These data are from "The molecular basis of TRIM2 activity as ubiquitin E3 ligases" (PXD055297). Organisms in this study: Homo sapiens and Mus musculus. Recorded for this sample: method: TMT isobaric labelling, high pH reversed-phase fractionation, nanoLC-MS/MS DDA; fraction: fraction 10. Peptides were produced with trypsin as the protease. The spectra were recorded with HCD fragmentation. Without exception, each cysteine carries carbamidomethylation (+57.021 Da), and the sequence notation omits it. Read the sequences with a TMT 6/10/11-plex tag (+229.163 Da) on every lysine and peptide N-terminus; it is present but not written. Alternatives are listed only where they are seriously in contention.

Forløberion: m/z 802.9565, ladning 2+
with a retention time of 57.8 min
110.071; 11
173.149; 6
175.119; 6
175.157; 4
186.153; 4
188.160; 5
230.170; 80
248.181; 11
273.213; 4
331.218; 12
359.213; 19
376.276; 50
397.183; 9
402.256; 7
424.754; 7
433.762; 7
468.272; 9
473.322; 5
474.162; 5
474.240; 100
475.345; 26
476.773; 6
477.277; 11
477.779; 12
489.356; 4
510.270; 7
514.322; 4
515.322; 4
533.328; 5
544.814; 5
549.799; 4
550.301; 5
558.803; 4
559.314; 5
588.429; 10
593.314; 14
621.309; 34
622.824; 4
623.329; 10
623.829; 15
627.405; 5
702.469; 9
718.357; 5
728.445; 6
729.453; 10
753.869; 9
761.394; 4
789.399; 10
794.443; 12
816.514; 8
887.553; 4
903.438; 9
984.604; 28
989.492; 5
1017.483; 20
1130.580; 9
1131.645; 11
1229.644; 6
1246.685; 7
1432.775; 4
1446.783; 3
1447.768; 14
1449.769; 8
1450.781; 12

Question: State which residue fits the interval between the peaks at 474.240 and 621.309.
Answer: Subtraction gives 147.069, which matches the residue mass of phenylalanine (F) (147.068).

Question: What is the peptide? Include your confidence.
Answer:
#1 EDFPANNIVK (99%)

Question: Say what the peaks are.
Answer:
cleaved tag	230.170
a1	331.218
b1	359.213
y1	376.276
internal-PANN	397.183
b2	474.240
y2	475.345
internal-PANNI	510.270
y3	588.429
a3	593.314
b3	621.309
y4	702.469
b4	718.357
b5	789.399
precursor-NH3²⁺	794.443
y5	816.514
y6	887.553
b6	903.438
y7	984.604
a7	989.492
b7	1017.483
b9	1229.644